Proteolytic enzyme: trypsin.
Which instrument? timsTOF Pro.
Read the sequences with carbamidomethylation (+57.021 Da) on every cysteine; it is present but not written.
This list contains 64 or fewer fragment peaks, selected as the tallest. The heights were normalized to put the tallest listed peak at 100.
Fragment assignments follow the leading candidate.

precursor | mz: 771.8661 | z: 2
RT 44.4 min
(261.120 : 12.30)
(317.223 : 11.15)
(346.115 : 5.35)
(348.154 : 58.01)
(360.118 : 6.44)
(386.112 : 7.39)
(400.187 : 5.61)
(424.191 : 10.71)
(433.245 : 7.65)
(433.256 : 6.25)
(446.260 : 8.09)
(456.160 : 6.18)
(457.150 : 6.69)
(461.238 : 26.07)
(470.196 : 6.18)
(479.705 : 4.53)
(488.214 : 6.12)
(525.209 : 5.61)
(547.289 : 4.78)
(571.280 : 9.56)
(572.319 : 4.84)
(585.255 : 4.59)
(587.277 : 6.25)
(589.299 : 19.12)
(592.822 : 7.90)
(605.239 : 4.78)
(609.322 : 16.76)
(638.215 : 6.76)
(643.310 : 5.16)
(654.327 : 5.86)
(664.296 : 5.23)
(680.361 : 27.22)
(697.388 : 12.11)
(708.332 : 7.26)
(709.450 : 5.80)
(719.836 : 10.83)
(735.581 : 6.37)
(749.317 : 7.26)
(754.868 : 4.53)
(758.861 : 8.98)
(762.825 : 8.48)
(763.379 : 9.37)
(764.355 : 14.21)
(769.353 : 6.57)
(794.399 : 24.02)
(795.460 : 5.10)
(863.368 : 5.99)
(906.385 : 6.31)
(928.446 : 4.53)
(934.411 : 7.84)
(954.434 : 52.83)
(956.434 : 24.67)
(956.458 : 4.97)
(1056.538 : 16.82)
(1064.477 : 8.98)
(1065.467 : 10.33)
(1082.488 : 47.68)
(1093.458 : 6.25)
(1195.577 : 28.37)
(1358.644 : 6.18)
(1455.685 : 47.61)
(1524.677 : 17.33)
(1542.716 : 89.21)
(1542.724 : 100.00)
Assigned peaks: 1542.724 [parent]; 348.154 [b3]; 954.434 [y8]; 1082.488 [y9]; 1455.685 [y12]; 1195.577 [y10]; 680.361 [y6]; 461.238 [b4]; 794.399 [y7]; 589.299 [b5]; 609.322 [y5]; 317.223 [y3]; 719.836 [y12-NH3 2+]; 1065.467 [y9-NH3]; 571.280 [b5-H2O]; 1064.477 [y9-H2O]; 446.260 [y4]; 934.411 [b8]; 433.245 [a4]; 749.317 [b6]; 1358.644 [y11]; 863.368 [b7]; 346.115 [internal CNA]
Proposed peptides:
1. SPYLQCNAYEGIK [99%]
Modified residues: only the fixed ones | Elemental formula: C68H103N17O22S | Backbone bonds with an ion: 10 of 12 | Stretches of unproven order: G11-K13